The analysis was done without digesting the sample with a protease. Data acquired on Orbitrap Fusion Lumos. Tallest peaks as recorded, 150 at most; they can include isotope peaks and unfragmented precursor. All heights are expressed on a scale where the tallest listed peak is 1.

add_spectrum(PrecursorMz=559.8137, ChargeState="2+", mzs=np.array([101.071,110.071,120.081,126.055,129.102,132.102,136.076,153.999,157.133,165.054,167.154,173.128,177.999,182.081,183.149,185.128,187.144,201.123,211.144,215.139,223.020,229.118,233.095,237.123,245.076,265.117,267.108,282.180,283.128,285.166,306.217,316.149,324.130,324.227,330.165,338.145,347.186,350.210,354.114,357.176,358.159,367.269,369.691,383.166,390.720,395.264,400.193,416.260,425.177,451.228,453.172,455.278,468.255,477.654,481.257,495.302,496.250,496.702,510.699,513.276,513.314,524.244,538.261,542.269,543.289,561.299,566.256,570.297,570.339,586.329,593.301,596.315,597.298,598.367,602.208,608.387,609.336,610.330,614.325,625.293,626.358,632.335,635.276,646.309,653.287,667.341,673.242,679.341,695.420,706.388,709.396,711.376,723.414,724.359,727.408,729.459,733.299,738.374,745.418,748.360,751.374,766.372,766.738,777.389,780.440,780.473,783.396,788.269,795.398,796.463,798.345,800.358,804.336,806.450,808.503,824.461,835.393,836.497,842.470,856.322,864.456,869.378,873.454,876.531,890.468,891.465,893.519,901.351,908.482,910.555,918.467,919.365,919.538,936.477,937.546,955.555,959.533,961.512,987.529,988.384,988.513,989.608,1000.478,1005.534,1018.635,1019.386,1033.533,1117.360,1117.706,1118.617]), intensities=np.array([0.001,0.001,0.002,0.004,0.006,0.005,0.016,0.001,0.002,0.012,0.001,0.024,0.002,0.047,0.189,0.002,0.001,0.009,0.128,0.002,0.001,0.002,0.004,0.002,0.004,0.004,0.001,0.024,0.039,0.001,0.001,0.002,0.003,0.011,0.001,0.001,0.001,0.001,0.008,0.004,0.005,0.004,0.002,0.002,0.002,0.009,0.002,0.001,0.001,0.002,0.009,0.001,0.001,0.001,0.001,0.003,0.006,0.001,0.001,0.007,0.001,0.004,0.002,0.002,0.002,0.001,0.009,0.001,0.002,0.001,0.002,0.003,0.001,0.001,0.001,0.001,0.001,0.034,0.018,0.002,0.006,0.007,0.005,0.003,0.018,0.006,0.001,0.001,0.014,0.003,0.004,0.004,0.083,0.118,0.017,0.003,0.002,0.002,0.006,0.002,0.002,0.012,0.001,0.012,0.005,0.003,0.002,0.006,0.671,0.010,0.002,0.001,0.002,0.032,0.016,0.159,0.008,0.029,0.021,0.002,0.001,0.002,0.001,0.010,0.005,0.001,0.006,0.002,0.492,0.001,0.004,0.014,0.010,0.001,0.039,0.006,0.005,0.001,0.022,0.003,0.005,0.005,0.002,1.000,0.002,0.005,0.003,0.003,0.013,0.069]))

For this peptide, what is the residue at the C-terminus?
Tyrosine (Y)

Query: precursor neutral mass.
Taking the proton mass 1.00728 off the m/z and then multiplying by 2 gives 1117.613 Da.

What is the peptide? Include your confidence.
IPIAGRDITY (firm, 99%)

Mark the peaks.
Y immonium at 136.076, IA-CO internal at 157.133, y1+ at 182.081, a2+ at 183.149, IA internal at 185.128, IT-CO internal at 187.144, DI-CO internal at 201.123, b2+ at 211.144, IT internal at 215.139, DI internal at 229.118, y2-H2O+ at 265.117, PIA internal at 282.180, y2+ at 283.128, AGR internal at 285.166, b3-H2O+ at 306.217, b3+ at 324.227, DIT internal at 330.165, a4+ at 367.269, b4+ at 395.264, AGRD internal at 400.193, PIAGR internal at 495.302, b6+ at 608.387, PIAGRD internal at 610.330, y5+ at 667.341, a7+ at 695.420, b7-NH3+ at 706.388, b7+ at 723.414, y6+ at 724.359, y7-H2O+ at 777.389, y7+ at 795.398, a8+ at 808.503, b8+ at 836.497, y8-H2O+ at 890.468, y8-H2O+ M+1 at 891.465, y8+ at 908.482, b9-H2O+ at 919.538, b9+ at 937.546, y9-H2O+ at 987.529, y9-NH3+ at 988.513, y9+ at 1005.534, precursor+ at 1118.617

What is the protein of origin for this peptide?
Actin-related protein 3C (ACTR3C, Q9C0K3, Homo sapiens), residues 64 to 73 (shared; other genes: 2).